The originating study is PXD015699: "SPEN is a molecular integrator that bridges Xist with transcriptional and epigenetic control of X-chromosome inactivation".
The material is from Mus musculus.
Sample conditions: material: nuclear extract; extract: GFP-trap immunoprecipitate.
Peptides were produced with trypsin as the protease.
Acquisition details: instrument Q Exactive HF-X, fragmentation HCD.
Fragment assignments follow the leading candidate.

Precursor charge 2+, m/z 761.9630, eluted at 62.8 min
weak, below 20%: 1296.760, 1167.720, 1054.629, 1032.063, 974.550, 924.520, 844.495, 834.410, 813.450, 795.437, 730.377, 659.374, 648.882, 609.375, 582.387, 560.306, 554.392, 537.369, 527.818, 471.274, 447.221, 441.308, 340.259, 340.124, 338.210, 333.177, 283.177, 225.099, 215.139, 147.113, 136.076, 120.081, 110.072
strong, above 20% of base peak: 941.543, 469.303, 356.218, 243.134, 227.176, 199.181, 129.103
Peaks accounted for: 147.113 (y1+ +K), 333.177 (y3+ +GE), 447.221 (y4+ +N), 560.306 (y5+ +L), 659.374 (y6+ +V), 844.495 (y8+ +GK), 941.543 (y9+ +P), 471.274 (y9++), 1054.629 (y10+ +L), 527.818 (y10++), 1167.720 (y11+ +L), 1296.760 (y12+ +E), 648.882 (y12++), 227.176 (b2+ +LL), 356.218 (b3+ +E), 469.303 (b4+ +L), 582.387 (b5+ +L), 129.103 (y1-H2O+), 924.520 (y9-NH3+), 338.210 (b3-H2O+), 199.181 (a2+), 441.308 (a4+), 554.392 (a5+), 215.139 (internal LE-CO), 243.134 (internal LE), 283.177 (internal PGK), 609.375 (internal PGKVLN)
ID: LLELLPGKVLNGEK (confidence 99%)
Formula: C70H123N17O20 | Calculated mass: 1521.9130 Da | Explained intensity: 80% | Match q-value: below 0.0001 | Species: Mus musculus | Observed mass: 1521.911 Da | Residues whose order the peaks leave open: G7-K8, G12-E13